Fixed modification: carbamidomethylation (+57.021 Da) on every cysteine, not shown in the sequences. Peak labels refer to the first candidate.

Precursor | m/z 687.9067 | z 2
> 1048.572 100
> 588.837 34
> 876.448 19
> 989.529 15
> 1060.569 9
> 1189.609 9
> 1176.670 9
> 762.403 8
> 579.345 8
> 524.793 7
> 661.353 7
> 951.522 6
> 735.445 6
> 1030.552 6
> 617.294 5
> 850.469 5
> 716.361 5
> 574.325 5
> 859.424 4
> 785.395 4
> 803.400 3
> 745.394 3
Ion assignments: y7 735.445, y8 850.469, y9 951.522, y10 1048.572, y10(2+) 524.793, y11 1176.670, y11(2+) 588.837, y10-H2O 1030.552, int. PTDGVF 617.294
Peptide call: VVKPTDGVFVSVK
Assignment confidence: 99%
Monoisotopic mass: 1373.7919 Da | Precursor mass error: +5.1 ppm | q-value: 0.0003 | Measured neutral mass: 1373.799 Da | Stretches of unproven order: G7-K13
Apparently also in the isolation window: IAEALNTSGLQEK, charge 2, m/z 687.37; its peaks: y5 574.325, y6 661.353, y7 762.403, y8 876.448, y9 989.529, y10 1060.569, y11 1189.609

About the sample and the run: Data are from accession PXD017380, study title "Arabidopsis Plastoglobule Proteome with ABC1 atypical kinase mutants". Species of origin: Arabidopsis thaliana. Conditions of this sample: strain: Col-0; time: 2.5 weeks growth; medium: soil, 16 hour photoperiod. The sample was digested using trypsin. Measurements were performed with Q Exactive as the instrument.